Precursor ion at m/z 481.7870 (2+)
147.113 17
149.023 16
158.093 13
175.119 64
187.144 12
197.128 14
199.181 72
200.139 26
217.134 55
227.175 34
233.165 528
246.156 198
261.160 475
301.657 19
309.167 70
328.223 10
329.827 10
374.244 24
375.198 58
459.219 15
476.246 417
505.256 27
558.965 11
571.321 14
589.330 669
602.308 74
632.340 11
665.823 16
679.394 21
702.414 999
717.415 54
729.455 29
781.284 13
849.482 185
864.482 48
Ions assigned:
y1	175.119
y2	246.156
y3	375.198
y4	476.246
y5	589.330
y6	702.414
y7	849.482
b2	261.160
b3	374.244
b6	717.415
y1-NH3	158.093
y4-NH3	459.219
y5-H2O	571.321
a2	233.165
int IL-CO	199.181
int IL	227.175
int ILT	328.223
Call: LFILTEAR
Posterior probability: 99%
Elemental formula: C45H75N11O12; Calculated monoisotopic mass: 961.5597 Da; Error: -0.2 ppm; Share of listed intensity explained: 89%; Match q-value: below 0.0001; Stretches of unproven order: none

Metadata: The origin of the sample is Mus musculus. For digestion, trypsin was used. Tandem mass spectra were obtained on Q Exactive HF. Where isotope peaks gave a fragment's charge, it was converted to its singly charged m/z.